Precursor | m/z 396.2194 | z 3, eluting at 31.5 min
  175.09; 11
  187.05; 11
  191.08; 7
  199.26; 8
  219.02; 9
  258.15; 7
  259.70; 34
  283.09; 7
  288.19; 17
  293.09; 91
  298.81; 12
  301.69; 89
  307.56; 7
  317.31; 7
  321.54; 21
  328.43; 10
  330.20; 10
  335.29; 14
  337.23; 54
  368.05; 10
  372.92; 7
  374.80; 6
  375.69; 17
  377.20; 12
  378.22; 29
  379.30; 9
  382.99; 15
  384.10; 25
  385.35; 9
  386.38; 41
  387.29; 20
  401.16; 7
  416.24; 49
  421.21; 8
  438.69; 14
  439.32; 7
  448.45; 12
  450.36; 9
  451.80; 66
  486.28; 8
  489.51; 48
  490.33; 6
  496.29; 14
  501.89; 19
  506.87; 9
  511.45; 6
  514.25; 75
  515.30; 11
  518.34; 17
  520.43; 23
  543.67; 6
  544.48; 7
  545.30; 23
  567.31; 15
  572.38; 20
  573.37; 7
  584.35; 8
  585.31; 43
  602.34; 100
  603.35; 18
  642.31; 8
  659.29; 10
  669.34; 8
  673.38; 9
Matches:
  LASEIAGEQIR - 99%
PTMs: none
Elemental formula: C50H87N15O18
Monoisotopic mass: 1185.6354 Da
Explained intensity: 54%
Cleavages seen: 8 of 10
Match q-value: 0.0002
Observed mass: 1185.636 Da
Stretches of unproven order: L1-A2, S3-E4
Ions assigned:
175.09: y1+
288.19: y2+
293.09: b6++
301.69: y5++
337.23: y6++
386.38: b8++
401.16: b4+
416.24: y3+
450.36: b9++
496.29: b5-H2O+
501.89: y9++
506.87: b10++
514.25: b5+
515.30: b5+ isotope
545.30: y4+
567.31: b6-H2O+
585.31: b6+
602.34: y5+
603.35: y5+ isotope
642.31: b7+
673.38: y6+

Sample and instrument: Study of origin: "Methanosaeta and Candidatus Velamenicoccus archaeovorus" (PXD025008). Conditions of this sample: run type: fraction series; organism: Methanosaeta and Candidatus Velamenicoccus archaeovorus (enrichment culture); material: cells; medium: methanogenic medium with limonene as carbon source; extract: 10 000 S pellet (10kS cells); fraction: gel slice 01. The enzyme used for digestion was trypsin. Peptides were fragmented with CID and the spectra were recorded on LTQ Orbitrap Velos. The fragment scans are low resolution (about ±0.5 m/z).